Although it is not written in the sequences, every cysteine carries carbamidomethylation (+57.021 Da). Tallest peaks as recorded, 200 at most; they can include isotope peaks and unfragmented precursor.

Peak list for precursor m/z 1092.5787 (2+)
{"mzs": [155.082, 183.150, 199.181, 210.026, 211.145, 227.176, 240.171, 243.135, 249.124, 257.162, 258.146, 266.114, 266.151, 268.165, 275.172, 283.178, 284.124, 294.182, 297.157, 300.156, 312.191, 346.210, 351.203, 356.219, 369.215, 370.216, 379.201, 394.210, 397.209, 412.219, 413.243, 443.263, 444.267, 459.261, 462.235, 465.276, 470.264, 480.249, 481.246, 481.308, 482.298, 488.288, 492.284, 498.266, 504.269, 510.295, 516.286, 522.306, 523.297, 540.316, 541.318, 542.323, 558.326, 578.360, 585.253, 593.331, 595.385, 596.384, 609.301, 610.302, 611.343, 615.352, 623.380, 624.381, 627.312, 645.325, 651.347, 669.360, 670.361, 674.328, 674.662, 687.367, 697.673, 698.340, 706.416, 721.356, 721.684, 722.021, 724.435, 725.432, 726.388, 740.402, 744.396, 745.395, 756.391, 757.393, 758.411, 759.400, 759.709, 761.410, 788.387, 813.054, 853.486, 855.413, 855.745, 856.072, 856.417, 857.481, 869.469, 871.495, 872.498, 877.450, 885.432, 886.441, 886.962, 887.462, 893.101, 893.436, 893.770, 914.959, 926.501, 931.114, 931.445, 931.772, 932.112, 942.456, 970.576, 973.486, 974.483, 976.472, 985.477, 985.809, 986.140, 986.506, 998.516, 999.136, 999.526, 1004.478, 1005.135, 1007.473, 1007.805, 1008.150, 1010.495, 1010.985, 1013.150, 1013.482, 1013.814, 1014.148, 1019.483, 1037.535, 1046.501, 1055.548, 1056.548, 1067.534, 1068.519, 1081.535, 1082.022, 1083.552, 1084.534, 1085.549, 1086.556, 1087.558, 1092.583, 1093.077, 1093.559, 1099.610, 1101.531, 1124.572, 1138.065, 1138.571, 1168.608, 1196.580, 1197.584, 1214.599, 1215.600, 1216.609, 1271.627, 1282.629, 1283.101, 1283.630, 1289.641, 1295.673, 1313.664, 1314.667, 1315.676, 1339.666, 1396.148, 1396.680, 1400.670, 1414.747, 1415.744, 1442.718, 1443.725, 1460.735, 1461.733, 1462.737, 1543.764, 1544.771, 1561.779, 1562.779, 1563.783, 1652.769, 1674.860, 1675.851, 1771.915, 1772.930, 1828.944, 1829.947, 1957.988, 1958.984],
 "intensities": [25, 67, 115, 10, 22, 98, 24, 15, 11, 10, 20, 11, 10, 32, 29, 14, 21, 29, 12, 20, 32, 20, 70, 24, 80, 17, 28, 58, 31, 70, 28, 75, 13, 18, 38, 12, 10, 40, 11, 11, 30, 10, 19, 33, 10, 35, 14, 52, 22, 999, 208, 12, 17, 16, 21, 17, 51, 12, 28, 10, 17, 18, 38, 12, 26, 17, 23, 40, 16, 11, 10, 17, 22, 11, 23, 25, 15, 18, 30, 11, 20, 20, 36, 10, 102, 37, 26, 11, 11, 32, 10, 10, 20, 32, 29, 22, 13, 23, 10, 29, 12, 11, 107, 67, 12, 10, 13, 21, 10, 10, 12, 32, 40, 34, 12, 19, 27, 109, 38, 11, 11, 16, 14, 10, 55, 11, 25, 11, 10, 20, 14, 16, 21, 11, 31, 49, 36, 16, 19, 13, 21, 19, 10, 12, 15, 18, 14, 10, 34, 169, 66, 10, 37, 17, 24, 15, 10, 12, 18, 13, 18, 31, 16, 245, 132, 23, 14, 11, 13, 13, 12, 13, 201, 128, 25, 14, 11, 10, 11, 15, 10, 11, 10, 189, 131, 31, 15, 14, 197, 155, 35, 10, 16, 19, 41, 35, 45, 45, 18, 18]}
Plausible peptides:
#1 LLEGPITFVESIESEPPAQK: firm
Modifications: none
Calculated monoisotopic mass: 2183.1362 Da
Precursor error: +3.1 ppm
Intensity explained: 70%
Measured neutral mass: 2183.143 Da
Stretches of unproven order: Q19-K20
Peaks accounted for:
ion	m/z
y5	540.316
y11	1214.599
y5 iso1	541.318
y12	1313.664
y14	1561.779
y13	1460.735
y10	1085.549
y14 iso1	1562.779
y11 iso1	1215.600
y13 iso1	1461.733
y12 iso1	1314.667
a2	199.181
y8	885.432
y7	756.391
b2	227.176
int(GPIT)	369.215
y4	443.263
int(PI-CO)	183.150
y8 iso1	886.441
y10 iso1	1086.556
int(PPAQ)	394.210
y9	998.516
a6	595.385
y17	1828.944
y17 iso1	1829.947
y16	1771.915
y6	669.360
b6	623.380
y7 iso1	757.393
p++	1092.583
b5	510.295
y16 iso1	1772.930
y14 iso2	1563.783
int(GPI)	268.165
int(PIT)	312.191
y11-H2O	1196.580
y13 iso2	1462.737
int(LEGP)	397.209
b7	724.435
a5	482.298
int(PIT-H2O)	294.182
b8	871.495
y2	275.172
b4	413.243
b9	970.576
int(GP)	155.082
y9 iso1	999.526
y12 iso2	1315.676
b3	356.219
y11 iso2	1216.609
y6-H2O	651.347
b7-H2O	706.416
int(PI)	211.145
int(EGP)	284.124
y3	346.210
int(LEG)	300.156
b8-H2O	853.486
y2-NH3	258.146
b5-H2O	492.284
y15 iso1	1675.851
y18	1957.988
y18 iso1	1958.984
int(PITF)	459.261
p++ iso1	1093.077
int(GPIT) iso1	370.216
y6 iso1	670.361
y15	1674.860
y11-H2O iso1	1197.584
b10	1099.610
int(LE)	243.135
y14-H2O	1543.764
y10-NH3	1068.519
y14-H2O iso1	1544.771
y4 iso1	444.267
b8 iso1	872.498
y10-H2O	1067.534
a6 iso1	596.384
b6 iso1	624.381
y5 iso2	542.323
int(PAQ)	297.157
y13-H2O	1442.718
b7 iso1	725.432
int(EGP-H2O)	266.114
int(TF)	249.124
y16-H2O++	877.450
y10 iso2	1087.558
int(PPA)	266.151
y2-H2O	257.162
y13-H2O iso1	1443.725

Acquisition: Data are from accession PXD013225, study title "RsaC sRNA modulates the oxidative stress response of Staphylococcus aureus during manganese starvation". The sample was sourced from Staphylococcus aureus. Conditions of this sample: material: cytoplasmic proteins; method: label-free nanoLC-MS/MS. Cleavage enzyme: trypsin.